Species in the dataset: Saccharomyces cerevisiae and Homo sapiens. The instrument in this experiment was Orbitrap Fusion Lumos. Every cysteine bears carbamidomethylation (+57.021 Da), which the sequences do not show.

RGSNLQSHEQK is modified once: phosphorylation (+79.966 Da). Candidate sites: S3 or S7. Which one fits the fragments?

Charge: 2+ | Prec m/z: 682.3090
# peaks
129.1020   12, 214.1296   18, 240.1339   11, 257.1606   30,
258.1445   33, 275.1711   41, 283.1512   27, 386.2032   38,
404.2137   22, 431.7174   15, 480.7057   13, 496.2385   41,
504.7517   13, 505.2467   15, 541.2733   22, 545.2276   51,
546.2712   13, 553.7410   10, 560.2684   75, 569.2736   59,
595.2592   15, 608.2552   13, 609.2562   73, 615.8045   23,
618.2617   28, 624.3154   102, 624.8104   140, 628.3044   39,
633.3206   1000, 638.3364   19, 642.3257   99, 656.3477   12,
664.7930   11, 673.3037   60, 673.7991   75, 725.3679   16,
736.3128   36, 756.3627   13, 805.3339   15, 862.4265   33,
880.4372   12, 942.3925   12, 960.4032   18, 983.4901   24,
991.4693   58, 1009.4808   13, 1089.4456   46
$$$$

The modification sits at S3, so the peptide is RGS(+79.97)NLQSHEQK. Putting the modification on S3 matches y5 at 628.3044, b6 at 736.3128 and y8 at 983.4901; putting it on S7 does not.

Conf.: very strong
Assigned peaks: 633.3206 (p-H3PO4^2+); 673.7991 (p-NH3^2+); 560.2684 (b10-H3PO4^2+); 609.2562 (b10^2+); 673.3037 (p-H2O^2+); 991.4693 (b9-H3PO4); 545.2276 (b9^2+); 1089.4456 (b9); 496.2385 (b9-H3PO4^2+); 275.1711 (y2); 628.3044 (y5); 386.2032 (y3-H2O); 736.3128 (b6); 258.1445 (y2-NH3); 862.4265 (b8-H3PO4); 257.1606 (y2-H2O); 283.1512 (b3-H3PO4); 983.4901 (y8); 541.2733 (y4); 404.2137 (y3); 638.3364 (b6-H3PO4); 214.1296 (b2); 960.4032 (b8); 725.3679 (b7-H3PO4); 431.7174 (b8-H3PO4^2+); 805.3339 (b7-H2O); 595.2592 (y10-H2O^2+); 480.7057 (b8^2+); 756.3627 (y6); 608.2552 (b5); 129.1020 (y1-H2O); 942.3925 (b8-H2O)